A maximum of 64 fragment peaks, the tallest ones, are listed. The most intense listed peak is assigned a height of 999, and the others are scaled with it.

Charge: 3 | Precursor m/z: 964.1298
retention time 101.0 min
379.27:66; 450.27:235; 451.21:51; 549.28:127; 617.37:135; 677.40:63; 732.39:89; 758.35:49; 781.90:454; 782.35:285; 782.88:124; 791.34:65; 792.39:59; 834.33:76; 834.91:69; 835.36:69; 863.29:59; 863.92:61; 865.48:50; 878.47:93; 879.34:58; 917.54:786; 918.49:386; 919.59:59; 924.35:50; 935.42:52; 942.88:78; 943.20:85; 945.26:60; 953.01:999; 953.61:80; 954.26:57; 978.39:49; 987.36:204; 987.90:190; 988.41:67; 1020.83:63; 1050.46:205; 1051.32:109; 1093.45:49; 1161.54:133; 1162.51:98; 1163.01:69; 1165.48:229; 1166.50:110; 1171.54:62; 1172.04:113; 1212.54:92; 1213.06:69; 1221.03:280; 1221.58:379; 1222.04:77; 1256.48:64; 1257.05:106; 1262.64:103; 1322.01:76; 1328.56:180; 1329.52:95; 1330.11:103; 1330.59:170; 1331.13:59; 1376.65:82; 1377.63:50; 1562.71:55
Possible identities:
1. [TMTpro]-NVVDGEPFTNWYDNGSNQVAFGR 99%
Elemental formula: C122[13C]7H185N33[15N]2O41; Calculated monoisotopic mass: 2889.3643 Da; Backbone bonds with an ion: 13 of 22; Protein's organism: Macaca mulatta; Measured neutral mass: 2889.368 Da
Fragment ions: y3 = 379.27; y4 = 450.27; y4 isotope = 451.21; y5 = 549.28; b3 = 617.37; y6 = 677.40; b4 = 732.39; b11 2+ = 781.90; y7 = 791.34; b12 2+ = 863.92; y8 = 878.47; y8 isotope = 879.34; y9-H2O = 917.54; y9 = 935.42; y17 2+ = 987.36; b16 2+ = 1050.46; b18 2+ = 1171.54; b19-H2O 2+ or b19-NH3 2+ = 1212.54; b19 2+ = 1221.03; b20 2+ = 1257.05; b21 2+ = 1330.59

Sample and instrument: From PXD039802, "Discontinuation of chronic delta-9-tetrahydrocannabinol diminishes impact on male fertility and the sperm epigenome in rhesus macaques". This one is from Macaca mulatta. Conditions of this sample: run type: fraction series; material: seminal fluid; mixed conditions: pre-THC, moderate THC, heavy THC and post-discontinuation samples plus pooled reference. The proteins were cleaved with trypsin. The mass spectrometer used for acquisition was Orbitrap Fusion. Fragment m/z values are accurate only to about 0.5.